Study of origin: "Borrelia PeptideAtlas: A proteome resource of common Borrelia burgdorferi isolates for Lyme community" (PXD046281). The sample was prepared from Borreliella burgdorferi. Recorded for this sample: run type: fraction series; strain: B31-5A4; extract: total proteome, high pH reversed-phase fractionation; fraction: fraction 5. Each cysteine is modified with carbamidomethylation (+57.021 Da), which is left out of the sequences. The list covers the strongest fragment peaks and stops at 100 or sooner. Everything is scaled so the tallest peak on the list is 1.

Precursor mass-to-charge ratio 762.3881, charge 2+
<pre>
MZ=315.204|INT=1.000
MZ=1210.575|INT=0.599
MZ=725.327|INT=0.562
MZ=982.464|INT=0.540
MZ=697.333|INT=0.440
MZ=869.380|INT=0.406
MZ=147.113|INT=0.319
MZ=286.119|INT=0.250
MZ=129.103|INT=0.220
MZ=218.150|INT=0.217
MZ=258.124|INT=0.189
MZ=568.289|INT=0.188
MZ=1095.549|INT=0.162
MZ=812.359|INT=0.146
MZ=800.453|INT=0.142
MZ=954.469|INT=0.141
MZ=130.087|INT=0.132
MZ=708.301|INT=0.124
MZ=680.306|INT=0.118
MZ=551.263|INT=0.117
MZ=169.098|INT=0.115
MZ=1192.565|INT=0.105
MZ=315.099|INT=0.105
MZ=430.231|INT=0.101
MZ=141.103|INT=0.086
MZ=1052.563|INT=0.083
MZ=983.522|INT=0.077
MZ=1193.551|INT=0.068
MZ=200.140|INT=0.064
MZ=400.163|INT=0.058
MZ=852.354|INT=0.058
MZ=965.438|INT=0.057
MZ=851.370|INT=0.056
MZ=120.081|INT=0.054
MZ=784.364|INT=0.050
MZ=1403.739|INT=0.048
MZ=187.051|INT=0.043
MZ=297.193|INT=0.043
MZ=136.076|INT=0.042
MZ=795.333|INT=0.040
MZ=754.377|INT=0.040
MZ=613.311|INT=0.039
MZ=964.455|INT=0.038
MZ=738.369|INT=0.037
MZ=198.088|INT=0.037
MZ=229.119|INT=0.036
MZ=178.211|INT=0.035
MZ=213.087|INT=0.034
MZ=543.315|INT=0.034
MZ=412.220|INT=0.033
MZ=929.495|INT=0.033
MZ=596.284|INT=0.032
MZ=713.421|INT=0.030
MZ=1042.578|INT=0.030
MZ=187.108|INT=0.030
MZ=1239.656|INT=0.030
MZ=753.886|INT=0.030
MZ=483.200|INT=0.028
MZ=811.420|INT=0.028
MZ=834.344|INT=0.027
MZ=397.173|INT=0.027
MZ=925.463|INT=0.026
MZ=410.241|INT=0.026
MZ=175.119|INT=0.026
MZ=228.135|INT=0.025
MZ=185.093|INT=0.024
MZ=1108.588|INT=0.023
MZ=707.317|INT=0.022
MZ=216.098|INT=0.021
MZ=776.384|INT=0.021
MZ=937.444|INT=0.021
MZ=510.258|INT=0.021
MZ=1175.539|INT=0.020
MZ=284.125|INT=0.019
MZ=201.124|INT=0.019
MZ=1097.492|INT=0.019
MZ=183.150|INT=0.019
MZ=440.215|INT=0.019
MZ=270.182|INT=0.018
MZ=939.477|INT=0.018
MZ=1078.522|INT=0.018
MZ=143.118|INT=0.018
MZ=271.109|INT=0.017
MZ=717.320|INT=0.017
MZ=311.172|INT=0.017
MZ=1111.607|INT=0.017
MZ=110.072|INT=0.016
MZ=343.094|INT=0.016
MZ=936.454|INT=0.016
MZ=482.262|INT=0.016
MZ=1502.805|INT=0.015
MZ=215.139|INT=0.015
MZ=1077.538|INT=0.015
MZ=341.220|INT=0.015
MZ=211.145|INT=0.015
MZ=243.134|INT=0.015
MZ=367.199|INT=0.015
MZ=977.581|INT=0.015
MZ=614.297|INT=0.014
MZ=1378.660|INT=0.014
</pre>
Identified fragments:
mz,ion
175.119,y1
568.289,y4
754.377,y5
869.380,y6
982.464,y7
1095.549,y8
201.124,b2
551.263,y4-NH3
851.370,y6-H2O
852.354,y6-NH3
964.455,y7-H2O
965.438,y7-NH3
1077.538,y8-H2O
1078.522,y8-NH3
1111.607,y9-H3PO4
1192.565,y9-NH3
596.284,y9-H2O^2
939.477,b8-NH3
1052.563,b9-NH3
713.421,precursor-H3PO4^2
753.886,precursor-NH3^2
341.220,internal-NIL
1193.551,y9-NH3+i
Peptide: VTNNILN(deam)WIS(ph)IR
How sure: very strong
Chemical formula: C65H107N18O22P
Precursor mass error: +4.7 ppm
Share of listed intensity explained: 24%
Cleavages seen: 7 of 11
Precursor neutral mass: 1522.762 Da
Stretches of unproven order: V1-T2, I9-I11